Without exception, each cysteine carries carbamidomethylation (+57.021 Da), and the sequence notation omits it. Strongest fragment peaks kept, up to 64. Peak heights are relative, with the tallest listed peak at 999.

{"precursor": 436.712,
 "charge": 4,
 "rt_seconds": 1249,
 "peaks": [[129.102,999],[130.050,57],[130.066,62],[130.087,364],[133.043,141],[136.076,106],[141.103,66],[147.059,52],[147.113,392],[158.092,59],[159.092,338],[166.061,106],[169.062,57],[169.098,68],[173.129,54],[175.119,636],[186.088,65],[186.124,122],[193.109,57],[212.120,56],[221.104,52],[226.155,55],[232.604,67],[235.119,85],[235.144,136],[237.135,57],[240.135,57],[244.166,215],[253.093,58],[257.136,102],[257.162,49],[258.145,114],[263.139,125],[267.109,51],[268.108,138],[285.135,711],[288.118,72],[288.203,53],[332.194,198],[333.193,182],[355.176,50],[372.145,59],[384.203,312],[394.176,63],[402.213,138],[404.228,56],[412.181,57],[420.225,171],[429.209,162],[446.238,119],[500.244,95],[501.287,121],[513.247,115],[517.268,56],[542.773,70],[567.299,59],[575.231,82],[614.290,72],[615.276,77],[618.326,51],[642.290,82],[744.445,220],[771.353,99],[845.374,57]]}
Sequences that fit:
#1 FHVEEEGKGVDANGQK: 99%
Formula: C74H114N22O27; Intensity explained: 44%; Bond coverage: 8 of 15; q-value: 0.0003; Protein: Phosphoglycerate kinase (M513_03055, A0A085MFD5); Organism: Trichuris suis; Order not shown by the fragments: F1-H2, E6-D11, G14-Q15
Annotated peaks:
147.113,y1
332.194,y3
446.238,y4
285.135,b2
384.203,b3
513.247,b4
642.290,b5
614.290,b11^2
129.102,y1-18
130.087,y1-17
257.162,y2-18
258.145,y2-17
429.209,y4-17
500.244,y5-17
615.276,y6-17
542.773,y11-18^2

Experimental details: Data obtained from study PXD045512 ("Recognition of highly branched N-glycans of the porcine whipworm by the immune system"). The sample was prepared from Trichuris suis. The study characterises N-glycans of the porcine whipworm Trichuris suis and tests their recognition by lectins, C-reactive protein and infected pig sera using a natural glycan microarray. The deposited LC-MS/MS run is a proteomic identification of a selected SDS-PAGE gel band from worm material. SDS-PAGE band excised, reduced, alkylated, in-gel trypsin digestion; nano-LC on Acclaim PepMap C18 (25 cm) with acetonitrile/formic acid gradient; Q Exactive HF Orbitrap, positive mode, top-10 HCD data-dependent acquisition. Peptides were produced with trypsin as the protease.